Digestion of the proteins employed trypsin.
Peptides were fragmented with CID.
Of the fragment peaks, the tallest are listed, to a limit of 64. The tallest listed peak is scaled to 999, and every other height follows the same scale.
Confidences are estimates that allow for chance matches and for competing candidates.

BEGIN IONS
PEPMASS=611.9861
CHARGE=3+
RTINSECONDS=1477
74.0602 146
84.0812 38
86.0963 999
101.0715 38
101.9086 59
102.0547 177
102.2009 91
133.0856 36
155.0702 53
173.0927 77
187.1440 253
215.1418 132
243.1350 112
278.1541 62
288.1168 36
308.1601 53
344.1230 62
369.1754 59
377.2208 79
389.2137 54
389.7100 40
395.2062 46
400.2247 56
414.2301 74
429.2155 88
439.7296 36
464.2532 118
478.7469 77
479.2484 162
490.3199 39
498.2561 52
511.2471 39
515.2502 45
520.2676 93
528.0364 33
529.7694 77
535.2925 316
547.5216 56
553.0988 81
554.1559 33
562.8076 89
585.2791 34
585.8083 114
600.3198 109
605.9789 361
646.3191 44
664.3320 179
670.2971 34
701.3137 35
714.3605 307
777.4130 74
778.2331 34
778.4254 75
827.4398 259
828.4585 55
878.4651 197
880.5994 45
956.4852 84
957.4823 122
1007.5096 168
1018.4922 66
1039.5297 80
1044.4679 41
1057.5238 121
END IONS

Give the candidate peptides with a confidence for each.
TIRPMDIETIEASVMK (prob. 0.99)

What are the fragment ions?
y1++ (74.0602), imm K-NH3 (84.0812), imm L/I (86.0963), imm E (102.0547), a2 (187.1440), b2 (215.1418), internal-IE (243.1350), y2 (278.1541), internal-EAS (288.1168), y3 (377.2208), y7++ (389.2137), b7++ (414.2301), y8++ (439.7296), y4 (464.2532), b8++ (478.7469), b9-H2O++ (520.2676), y5 (535.2925), b10++ (585.8083), precursor-H2O+++ (605.9789), y6-H2O (646.3191), y6 (664.3320), b6 (714.3605), y7 (777.4130), b7 (827.4398), y8 (878.4651), b8 (956.4852), y9 (1007.5096), b9-H2O (1039.5297), b9 (1057.5238)